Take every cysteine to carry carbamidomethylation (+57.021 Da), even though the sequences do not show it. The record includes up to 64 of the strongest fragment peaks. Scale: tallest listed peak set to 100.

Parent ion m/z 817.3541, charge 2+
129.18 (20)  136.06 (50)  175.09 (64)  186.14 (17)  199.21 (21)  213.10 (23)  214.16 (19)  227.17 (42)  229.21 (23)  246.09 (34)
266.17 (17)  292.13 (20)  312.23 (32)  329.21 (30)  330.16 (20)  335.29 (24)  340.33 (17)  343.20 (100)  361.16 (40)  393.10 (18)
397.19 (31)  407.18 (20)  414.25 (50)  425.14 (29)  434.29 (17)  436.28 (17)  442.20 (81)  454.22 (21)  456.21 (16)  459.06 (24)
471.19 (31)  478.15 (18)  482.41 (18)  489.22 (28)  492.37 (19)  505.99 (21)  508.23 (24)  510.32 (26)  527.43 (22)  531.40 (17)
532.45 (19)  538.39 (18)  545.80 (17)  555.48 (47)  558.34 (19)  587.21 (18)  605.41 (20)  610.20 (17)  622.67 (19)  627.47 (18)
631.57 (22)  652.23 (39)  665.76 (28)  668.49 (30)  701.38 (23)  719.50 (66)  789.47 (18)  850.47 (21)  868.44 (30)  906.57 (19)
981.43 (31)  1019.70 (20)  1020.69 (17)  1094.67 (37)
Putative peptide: LDNVLLDTYQDASS[Phospho] - 80% / LDNVLLDTYQDAS[Phospho]S - 20%
These differ only in where the modification sits.
Source protein: O-phosphoseryl-tRNA(Sec) selenium transferase (SEPSECS, Q9HD40)
Observed mass: 1632.694 Da
Assigned peaks (top candidate):
186.14,y1
459.06,y4
587.21,y5
229.21,b2
343.20,b3
442.20,b4
555.48,b5
668.49,b6
175.09,y2-H3PO4
246.09,y3-H3PO4
361.16,y4-H3PO4
489.22,y5-H3PO4
652.23,y6-H3PO4
868.44,y8-H3PO4
981.43,y9-H3PO4
1094.67,y10-H3PO4
425.14,b4-NH3
538.39,b5-NH3
414.25,a4
527.43,a5
136.06,imm(Y)

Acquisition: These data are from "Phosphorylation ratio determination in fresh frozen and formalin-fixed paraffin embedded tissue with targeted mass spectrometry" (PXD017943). The sample derives from Homo sapiens. Recorded for this sample: material: fresh frozen brain tissue; clinical group: glioblastoma multiforme. The data come from Orbitrap Fusion Lumos. Fragment tolerance: 0.5 m/z.